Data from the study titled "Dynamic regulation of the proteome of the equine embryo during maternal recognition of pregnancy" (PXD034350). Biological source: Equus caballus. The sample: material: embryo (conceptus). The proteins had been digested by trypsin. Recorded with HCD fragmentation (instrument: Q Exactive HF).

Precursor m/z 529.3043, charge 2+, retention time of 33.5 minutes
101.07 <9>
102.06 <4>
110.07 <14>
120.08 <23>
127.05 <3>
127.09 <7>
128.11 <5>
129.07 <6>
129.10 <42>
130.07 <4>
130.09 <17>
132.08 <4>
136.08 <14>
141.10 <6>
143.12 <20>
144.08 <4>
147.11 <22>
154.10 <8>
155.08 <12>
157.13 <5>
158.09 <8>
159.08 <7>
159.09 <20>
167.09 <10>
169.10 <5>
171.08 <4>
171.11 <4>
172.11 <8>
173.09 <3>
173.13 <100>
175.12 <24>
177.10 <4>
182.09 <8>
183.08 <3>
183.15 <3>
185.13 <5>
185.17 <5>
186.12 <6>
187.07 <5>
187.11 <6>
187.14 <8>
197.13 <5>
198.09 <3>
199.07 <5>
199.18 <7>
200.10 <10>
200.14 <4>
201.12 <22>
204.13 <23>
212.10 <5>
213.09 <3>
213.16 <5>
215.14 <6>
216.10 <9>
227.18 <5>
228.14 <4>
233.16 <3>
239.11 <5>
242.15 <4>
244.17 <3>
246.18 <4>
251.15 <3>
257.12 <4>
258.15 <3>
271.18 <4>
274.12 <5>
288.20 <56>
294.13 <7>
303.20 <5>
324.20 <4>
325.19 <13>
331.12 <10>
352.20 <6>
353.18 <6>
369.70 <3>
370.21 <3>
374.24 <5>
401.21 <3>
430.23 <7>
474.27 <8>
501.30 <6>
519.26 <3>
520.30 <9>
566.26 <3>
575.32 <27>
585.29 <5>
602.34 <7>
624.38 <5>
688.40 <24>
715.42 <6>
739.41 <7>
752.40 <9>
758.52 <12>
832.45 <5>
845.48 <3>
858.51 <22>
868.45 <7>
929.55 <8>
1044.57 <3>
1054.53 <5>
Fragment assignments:
175.12: y1
288.20: y2
474.27: y4
575.32: y5
688.40: y6
858.51: y8
929.55: y9
200.10: b2
257.12: b3
370.21: b4
158.09: y1-NH3
271.18: y2-NH3
182.09: b2-H2O
183.08: b2-NH3
239.11: b3-H2O
352.20: b4-H2O
752.40: b8-H2O
101.07: a1
172.11: a2
520.30: precursor-H2O(2+)
242.15: internal AGL
401.21: internal LTAD
Rank 1: QAGLLTADLR
Certainty: near certain, 99%
PTMs: none
Molecular formula: C45H80N14O15
Calculated monoisotopic mass: 1056.5928 Da
Error: +1.2 ppm
Intensity explained: 28%
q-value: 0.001
Protein: Small ribosomal subunit protein uS9m (MRPS9, A0A9L0T102)
Taxon: Equus caballus
Neutral mass: 1056.594 Da
Order not shown by the fragments: A7-D8